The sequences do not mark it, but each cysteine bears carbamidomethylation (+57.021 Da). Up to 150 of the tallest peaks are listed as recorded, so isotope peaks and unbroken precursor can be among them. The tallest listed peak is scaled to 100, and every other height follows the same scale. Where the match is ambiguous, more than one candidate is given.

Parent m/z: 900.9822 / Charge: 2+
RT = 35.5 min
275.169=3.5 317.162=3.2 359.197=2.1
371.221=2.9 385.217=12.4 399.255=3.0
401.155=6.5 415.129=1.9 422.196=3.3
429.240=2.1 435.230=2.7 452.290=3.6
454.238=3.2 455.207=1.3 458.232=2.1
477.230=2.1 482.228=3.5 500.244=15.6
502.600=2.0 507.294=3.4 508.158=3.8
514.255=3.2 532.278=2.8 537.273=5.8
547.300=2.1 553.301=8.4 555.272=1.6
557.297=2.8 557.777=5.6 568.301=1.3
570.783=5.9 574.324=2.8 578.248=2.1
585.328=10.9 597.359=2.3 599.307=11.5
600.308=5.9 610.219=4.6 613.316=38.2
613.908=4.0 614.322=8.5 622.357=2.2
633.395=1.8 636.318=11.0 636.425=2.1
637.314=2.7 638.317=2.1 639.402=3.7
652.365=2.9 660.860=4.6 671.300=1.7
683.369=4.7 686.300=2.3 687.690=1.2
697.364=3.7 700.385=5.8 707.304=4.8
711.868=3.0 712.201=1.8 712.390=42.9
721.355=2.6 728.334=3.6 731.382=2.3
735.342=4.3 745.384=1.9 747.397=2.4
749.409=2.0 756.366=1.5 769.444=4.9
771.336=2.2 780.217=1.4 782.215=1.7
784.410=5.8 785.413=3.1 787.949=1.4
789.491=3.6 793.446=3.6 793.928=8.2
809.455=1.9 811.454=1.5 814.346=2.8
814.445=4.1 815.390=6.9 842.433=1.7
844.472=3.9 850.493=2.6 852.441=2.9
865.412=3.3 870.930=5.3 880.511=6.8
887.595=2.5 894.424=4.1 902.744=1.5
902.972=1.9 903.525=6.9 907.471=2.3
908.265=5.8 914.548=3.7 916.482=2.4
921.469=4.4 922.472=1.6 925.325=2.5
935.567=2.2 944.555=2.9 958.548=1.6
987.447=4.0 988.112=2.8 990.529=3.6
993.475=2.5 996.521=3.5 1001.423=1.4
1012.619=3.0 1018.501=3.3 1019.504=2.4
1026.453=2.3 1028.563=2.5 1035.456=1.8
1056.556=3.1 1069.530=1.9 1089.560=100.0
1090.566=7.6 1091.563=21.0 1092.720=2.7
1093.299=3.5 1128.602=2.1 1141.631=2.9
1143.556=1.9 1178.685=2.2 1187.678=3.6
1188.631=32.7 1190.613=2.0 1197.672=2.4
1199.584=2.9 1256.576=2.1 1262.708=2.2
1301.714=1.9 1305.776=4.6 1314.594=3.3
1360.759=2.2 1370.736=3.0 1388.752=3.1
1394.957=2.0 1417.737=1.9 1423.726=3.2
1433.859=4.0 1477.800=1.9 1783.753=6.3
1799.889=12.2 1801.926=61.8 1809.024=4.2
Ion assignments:
ion	m/z
y2 +QK	275.169
y4 +FD	537.273
y8	921.469
y10 +PA	1089.560
y11 +V	1188.631
y12 +I	1301.714
y15^2+ +LGD	793.928
b5	500.244
b6 +I	613.316
b7 +V	712.390
y16-H2O^2+	842.433
b5-H2O	482.228
a6	585.328
internal PADGIV	553.301
b6 isotope	614.322
y8 isotope	922.472
y10 isotope	1090.566
Candidate: VDLGDIVPADGIVFDQK
Posterior probability: 90%
Other possibilities: none
Mass error: +10.7 ppm
Explained intensity: 36%
Bond coverage: 7 of 16
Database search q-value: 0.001
Residues whose order the peaks leave open: V1-D2, L3-D5, P8-A9, D10-V13, F14-D15, Q16-K17

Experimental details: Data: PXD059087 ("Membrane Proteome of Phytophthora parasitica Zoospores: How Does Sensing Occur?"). The origin of the sample is Phytophthora nicotianae. Sample details: material: zoospore flagella membrane fraction; time: zoospore stage; medium: V8 liquid medium, then 2% water agar for 7 days, zoospores released in water; extract: membrane-enriched (Mem-PER), SDS-PAGE gel band in-gel tryptic digest. The digestion used trypsin. Measured on timsTOF Pro.